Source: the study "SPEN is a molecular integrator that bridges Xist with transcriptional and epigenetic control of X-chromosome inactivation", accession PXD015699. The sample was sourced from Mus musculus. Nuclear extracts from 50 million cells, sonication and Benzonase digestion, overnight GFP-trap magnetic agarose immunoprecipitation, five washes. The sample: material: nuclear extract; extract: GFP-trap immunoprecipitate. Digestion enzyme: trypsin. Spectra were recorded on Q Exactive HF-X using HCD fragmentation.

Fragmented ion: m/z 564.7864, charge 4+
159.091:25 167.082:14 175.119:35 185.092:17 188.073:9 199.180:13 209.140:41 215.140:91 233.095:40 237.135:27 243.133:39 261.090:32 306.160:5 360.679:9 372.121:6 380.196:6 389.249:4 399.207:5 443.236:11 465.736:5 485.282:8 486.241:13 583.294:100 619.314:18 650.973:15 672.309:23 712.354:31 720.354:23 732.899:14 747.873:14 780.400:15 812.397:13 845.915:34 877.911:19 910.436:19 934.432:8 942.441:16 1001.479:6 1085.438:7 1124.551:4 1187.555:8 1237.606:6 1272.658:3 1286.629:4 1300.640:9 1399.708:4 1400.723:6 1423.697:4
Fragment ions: y1 +R at 175.119, y3 +HS at 399.207, y4 +S at 486.241, y5 +P at 583.294, y6 +H at 720.354, y6++ at 360.679, b2 +HV at 237.135, b11 at 1237.606, b11++ at 619.314, b12 +W at 1423.697, b12++ at 712.354, a2 at 209.140, immonium W at 159.091
Peptide: HVGDDTTRLEIWIHPSHSR, very high
Precursor mass error: -1.4 ppm
Matched intensity: 38%
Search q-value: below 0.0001
Measured neutral mass: 2255.116 Da
Stretches of unproven order: H1-V2, G3-I11, H17-S18